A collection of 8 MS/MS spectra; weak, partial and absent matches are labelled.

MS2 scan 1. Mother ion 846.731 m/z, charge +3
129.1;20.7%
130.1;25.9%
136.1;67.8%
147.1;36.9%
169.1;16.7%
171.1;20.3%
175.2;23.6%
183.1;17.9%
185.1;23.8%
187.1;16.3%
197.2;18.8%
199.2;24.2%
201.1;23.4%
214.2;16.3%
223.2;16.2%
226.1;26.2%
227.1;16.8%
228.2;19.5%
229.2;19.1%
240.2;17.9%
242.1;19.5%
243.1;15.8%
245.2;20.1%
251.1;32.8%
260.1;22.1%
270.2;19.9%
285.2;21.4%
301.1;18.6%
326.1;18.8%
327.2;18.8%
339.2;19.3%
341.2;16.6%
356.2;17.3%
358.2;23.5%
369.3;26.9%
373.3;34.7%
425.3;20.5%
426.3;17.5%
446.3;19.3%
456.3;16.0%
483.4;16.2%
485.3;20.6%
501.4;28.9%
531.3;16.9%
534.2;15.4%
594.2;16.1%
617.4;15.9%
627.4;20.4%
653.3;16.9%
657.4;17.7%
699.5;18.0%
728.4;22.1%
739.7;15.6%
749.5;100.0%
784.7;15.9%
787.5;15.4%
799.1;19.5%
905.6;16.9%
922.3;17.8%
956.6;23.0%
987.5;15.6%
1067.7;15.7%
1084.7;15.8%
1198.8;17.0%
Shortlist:
1) YSS(+79.97)SGYSSAEQINQDLNIQLLK, outside chance
2) YSSS(+79.97)GYSSAEQINQDLNIQLLK, outside chance
3) YSSSGYS(+79.97)SAEQINQDLNIQLLK, outside chance
4) YSSSGYSS(+79.97)AEQINQDLNIQLLK, outside chance
Too few site-determining ions to place the modification firmly.
Taxon: Mus musculus
What each peak is (top candidate): y1-H2O (129.1); y1-NH3 (130.1); imm Y (136.1); y1 (147.1); a2 (223.2); b2 (251.1); y2 (260.1); y3 (373.3); y4 (501.4); a5 (534.2); y6 (728.4); y8 (956.6); y9 (1084.7); y10 (1198.8)

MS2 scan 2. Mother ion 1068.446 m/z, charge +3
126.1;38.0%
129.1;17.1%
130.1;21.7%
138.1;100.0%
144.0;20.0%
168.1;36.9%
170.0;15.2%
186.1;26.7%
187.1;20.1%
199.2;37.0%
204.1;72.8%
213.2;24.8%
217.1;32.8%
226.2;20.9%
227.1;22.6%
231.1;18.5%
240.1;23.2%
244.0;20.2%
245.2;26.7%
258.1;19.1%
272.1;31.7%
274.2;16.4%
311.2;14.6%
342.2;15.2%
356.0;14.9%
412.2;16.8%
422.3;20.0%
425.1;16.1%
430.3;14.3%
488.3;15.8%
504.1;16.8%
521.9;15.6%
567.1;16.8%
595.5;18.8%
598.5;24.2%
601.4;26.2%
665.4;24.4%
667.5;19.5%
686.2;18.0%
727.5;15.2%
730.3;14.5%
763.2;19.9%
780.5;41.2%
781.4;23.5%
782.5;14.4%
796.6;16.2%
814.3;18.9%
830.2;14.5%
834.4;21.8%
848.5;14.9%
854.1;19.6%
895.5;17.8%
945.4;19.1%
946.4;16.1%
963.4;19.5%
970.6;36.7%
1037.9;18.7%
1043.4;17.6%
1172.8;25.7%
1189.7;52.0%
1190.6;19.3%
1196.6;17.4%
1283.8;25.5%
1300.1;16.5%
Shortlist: unidentified

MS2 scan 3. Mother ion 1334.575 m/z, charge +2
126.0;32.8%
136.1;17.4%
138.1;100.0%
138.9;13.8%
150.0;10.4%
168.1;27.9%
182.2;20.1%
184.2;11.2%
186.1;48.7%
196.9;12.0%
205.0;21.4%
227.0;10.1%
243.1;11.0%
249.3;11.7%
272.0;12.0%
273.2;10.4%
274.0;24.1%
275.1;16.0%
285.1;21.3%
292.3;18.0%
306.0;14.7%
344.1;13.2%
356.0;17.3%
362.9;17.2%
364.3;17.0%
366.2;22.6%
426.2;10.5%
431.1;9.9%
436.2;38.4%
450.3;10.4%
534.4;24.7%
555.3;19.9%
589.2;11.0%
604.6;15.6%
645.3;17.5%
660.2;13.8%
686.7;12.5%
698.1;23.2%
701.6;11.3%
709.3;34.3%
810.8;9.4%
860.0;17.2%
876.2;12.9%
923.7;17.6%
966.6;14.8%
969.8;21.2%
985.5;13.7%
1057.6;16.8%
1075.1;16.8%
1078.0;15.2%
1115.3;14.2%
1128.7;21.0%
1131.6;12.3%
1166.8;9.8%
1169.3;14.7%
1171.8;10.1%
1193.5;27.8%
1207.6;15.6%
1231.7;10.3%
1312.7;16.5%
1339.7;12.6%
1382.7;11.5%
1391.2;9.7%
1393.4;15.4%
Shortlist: no peptide assigned

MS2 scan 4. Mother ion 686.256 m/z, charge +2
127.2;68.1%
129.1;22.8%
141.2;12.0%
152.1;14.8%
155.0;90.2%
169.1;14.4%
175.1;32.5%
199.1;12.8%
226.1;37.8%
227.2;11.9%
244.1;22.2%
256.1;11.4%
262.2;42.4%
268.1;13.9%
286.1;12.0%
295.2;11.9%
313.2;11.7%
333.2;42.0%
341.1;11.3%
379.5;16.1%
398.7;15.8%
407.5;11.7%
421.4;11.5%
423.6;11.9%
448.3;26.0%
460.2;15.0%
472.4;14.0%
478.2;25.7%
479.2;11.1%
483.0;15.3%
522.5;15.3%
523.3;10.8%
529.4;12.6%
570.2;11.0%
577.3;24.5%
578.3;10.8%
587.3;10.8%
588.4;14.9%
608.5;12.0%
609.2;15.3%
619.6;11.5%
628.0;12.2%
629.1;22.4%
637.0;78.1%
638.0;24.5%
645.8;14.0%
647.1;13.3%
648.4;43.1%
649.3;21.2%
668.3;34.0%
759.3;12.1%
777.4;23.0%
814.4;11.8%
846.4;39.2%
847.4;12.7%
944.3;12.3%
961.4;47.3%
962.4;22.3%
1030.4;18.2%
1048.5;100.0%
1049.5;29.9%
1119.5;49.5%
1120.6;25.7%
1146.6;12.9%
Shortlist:
1) GPASDS(+79.97)EAEDASR, secure
Elemental formula: C49H79N16O28P; Theoretical neutral mass: 1370.4987 Da; Taxon: Mus musculus; Order taken from the database: G1-P2
What each peak is: a2 (127.2); b2 (155.0); y1 (175.1); b3 (226.1); y2-H2O (244.1); y2 (262.2); b4-H2O (295.2); b4 (313.2); y3 (333.2); y4 (448.3); y5 (577.3); y5 isotope (578.3); parent-H3PO4++ (637.0); y6 (648.4); y6 isotope (649.3); y7-H2O (759.3); y7 (777.4); y8-H3PO4 (846.4); y8-H3PO4 isotope (847.4); y8 (944.3); y9-H3PO4 (961.4); y9-H3PO4 isotope (962.4); y10-H3PO4 (1048.5); y10-H3PO4 isotope (1049.5); y11-H3PO4 (1119.5); y11-H3PO4 isotope (1120.6); y10 (1146.6)

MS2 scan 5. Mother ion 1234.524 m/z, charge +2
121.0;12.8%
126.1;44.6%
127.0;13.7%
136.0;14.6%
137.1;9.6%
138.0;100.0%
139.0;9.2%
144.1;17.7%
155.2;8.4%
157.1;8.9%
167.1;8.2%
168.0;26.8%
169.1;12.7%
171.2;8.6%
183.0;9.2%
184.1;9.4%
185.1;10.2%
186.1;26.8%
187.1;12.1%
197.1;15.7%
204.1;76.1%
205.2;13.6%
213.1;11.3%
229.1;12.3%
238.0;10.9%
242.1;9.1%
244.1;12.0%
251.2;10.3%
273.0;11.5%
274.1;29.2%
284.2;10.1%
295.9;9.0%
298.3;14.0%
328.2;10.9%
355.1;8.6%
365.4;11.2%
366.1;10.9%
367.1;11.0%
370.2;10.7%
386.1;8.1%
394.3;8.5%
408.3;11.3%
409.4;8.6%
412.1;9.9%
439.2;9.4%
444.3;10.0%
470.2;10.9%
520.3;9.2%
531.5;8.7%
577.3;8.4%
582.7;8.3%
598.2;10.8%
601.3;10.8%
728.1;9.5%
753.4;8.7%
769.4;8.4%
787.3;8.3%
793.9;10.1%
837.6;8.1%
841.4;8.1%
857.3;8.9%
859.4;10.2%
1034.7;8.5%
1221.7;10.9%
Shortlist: none found

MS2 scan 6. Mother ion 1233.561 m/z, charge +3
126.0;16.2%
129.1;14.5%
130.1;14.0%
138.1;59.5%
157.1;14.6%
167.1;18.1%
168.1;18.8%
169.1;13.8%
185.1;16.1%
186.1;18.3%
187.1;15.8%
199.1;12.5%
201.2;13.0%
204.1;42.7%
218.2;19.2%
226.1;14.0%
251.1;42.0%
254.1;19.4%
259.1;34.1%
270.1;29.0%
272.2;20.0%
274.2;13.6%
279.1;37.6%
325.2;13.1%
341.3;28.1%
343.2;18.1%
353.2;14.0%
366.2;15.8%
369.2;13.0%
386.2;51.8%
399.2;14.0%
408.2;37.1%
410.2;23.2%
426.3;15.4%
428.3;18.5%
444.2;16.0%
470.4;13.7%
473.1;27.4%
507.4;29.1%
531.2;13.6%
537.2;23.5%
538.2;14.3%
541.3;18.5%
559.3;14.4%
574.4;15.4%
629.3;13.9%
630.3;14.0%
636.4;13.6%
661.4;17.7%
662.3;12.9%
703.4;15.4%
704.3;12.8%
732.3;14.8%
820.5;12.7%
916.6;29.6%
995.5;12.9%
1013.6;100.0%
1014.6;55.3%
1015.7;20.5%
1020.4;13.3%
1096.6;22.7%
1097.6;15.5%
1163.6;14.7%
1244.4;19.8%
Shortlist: unidentified

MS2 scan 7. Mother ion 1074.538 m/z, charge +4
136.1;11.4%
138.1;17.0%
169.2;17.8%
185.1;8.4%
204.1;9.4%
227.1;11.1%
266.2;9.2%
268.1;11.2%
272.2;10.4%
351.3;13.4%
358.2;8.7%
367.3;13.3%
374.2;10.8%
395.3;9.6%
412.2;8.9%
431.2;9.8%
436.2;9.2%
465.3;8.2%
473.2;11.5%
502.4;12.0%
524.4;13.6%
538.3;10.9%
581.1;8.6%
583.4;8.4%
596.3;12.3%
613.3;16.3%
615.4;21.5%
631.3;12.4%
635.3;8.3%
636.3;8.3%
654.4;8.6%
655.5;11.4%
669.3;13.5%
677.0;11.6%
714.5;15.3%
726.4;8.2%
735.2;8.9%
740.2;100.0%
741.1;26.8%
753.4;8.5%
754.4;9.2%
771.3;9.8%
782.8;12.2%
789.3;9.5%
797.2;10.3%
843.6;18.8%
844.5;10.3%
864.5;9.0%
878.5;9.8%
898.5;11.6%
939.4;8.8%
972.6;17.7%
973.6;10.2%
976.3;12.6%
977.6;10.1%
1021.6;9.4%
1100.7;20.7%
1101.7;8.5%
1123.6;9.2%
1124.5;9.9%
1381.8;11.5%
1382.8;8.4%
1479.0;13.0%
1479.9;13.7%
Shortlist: no reliable match

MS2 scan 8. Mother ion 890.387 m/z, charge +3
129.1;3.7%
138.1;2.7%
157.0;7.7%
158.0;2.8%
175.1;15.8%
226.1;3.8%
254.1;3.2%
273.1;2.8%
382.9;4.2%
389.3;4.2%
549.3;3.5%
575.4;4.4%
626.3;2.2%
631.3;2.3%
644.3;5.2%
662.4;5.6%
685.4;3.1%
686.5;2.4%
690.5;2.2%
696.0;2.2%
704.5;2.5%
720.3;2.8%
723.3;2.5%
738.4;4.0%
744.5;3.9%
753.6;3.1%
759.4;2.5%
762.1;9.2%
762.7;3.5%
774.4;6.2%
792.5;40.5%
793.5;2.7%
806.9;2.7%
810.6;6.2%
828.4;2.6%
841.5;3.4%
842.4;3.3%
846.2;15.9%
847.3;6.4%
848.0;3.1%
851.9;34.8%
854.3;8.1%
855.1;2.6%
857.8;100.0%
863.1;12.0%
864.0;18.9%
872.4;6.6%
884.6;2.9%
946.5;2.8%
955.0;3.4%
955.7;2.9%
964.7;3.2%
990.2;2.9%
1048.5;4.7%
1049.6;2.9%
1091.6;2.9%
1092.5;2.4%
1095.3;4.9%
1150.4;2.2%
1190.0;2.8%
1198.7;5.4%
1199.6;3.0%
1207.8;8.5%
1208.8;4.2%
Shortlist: none found

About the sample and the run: Sample origin: Mus musculus. Spectra from Orbitrap Fusion Lumos. Fragment m/z values are accurate only to about 0.5.